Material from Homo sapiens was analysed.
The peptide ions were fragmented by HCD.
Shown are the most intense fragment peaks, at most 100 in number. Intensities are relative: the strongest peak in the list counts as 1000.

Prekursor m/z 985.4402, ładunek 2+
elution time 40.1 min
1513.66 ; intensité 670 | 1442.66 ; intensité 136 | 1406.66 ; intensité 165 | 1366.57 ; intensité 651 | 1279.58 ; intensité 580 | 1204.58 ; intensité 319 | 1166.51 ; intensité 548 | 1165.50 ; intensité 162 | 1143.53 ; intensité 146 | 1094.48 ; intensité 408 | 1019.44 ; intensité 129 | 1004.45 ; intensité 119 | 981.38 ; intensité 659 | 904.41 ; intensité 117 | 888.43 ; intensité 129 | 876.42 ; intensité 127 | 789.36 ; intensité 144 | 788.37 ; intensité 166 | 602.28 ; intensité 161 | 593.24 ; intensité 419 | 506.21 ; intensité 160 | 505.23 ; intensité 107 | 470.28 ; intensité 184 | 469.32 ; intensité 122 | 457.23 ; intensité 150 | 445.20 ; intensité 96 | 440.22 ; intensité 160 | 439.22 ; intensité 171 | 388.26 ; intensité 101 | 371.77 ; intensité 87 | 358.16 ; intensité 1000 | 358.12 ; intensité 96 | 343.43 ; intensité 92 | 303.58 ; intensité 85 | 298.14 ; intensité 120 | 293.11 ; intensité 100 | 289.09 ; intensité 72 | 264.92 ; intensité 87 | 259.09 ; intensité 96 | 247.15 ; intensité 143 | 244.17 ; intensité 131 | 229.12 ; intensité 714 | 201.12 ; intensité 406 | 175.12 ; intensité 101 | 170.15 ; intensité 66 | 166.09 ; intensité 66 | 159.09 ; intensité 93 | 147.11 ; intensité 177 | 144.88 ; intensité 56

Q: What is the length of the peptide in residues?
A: 17 residues in total.

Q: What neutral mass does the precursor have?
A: 1968.866 Da, obtained as 2 × (m/z − 1.00728).

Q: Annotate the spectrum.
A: y(1) = 147.11 | a(2) = 201.12 | b(2) = 229.12 | internal-VF = 247.15 | internal-EE = 259.09 | b(3) = 358.16 | b(4)-H2O = 439.22 | b(4) = 457.23 | internal-EEVF = 505.23 | y(4) = 506.21 | y(5) = 593.24 | b(8) = 876.42 | y(8) = 981.38 | y(9) = 1094.48 | y(10) = 1165.50 | y(12) = 1366.57 | y(13) = 1513.66

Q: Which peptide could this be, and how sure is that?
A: {"VEEVFSNAIDC[+57.0215]LSDEDK": 0.99}

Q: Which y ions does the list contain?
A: y1, y4, y5, y8, y9, y10, y12 and y13.

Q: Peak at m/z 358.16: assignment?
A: The peak at m/z 358.16 comes from b(3), that is, the first 3 residues (VEE), charge 1+.

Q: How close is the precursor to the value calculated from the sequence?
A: Theory gives m/z 985.4384; the error is then +1.8 ppm.